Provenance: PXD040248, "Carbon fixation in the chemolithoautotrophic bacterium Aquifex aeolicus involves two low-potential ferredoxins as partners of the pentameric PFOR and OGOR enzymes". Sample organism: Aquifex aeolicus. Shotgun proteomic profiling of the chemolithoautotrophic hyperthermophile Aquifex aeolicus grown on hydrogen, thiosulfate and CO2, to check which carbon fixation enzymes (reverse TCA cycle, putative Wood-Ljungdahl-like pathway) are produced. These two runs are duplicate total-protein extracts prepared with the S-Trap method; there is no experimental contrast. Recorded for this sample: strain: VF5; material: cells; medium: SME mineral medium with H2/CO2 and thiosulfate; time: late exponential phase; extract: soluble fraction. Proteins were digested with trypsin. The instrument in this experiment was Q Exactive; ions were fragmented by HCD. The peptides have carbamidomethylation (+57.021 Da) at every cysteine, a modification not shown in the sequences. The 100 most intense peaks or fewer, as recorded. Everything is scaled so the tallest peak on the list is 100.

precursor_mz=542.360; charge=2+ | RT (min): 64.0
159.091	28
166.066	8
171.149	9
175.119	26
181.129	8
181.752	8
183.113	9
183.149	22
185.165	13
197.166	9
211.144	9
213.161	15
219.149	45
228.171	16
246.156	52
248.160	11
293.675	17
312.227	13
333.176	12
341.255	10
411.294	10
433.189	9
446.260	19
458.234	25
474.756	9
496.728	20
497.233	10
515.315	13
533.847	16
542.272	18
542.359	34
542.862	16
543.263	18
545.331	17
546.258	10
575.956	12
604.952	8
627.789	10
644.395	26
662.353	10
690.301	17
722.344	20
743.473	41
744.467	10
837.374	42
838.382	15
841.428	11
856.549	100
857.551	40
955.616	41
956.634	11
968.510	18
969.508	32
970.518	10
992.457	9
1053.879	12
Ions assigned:
| m/z | ion |
|---|---|
| 333.176 | y3 +GEK |
| 446.260 | y4 +L |
| 545.331 | y5 +V |
| 644.395 | y6 +V |
| 743.473 | y7 +V |
| 856.549 | y8 +I |
| 955.616 | y9 +V |
| 228.171 | b2 +KV |
| 341.255 | b3 +I |
| 211.144 | b2-17 |
| 533.847 | p-17(2+) |
| 542.359 | p(2+) |
| 312.227 | int(VIV) |
| 411.294 | int(VIVV) |
| 542.862 | p(2+) isotope |
| 857.551 | y8 isotope |
Match: KVIVVVLGEK
Match probability: 99%
Formula: C51H94N12O13; Monoisotopic mass: 1082.7063 Da; Share of listed intensity explained: 39%; Cleavages seen: 7 of 9; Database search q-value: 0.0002; From protein: YjbQ family protein (aq_1965, O67777); Residues the ladder does not order: G8-K10